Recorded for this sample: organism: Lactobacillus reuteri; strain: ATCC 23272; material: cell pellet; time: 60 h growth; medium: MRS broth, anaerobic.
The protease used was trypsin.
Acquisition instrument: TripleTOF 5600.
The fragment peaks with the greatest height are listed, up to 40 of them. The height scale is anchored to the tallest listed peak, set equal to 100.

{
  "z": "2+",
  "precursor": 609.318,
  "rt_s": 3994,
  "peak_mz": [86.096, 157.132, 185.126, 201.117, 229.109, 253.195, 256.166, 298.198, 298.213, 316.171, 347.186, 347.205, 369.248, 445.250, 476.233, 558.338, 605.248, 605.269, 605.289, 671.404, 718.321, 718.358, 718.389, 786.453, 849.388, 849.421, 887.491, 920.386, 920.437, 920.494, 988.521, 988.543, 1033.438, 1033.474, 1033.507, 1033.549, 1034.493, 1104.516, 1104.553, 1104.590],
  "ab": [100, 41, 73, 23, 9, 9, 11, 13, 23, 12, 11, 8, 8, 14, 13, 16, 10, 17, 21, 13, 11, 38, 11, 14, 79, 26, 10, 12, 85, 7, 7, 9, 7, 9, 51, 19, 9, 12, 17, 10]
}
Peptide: IALAMIEEAEK
Certainty: 99%
Modified residues: none
Monoisotopic mass: 1216.6373 Da
Bonds covered: 8 of 10
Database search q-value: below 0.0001
From protein: Cysteine synthase (Lreu_1792, A5VMF7)
Location: 48-58
Measured neutral mass: 1216.621 Da
Matched peaks: 86.096 = imm(L/I); 157.132 = a2; 185.126 = b2; 256.166 = internal ALA; 298.213 = b3; 316.171 = internal LAM; 347.186 = y3; 369.248 = b4; 476.233 = y4; 605.269 = y5; 718.358 = y6; 849.388 = y7; 920.437 = y8; 1033.507 = y9; 1104.553 = y10
Likely interfering peptide: DLTTDLIVNGR [z=2] - 445.250 = y4; 558.338 = y5; 786.453 = y7; 887.491 = y8; 988.543 = y9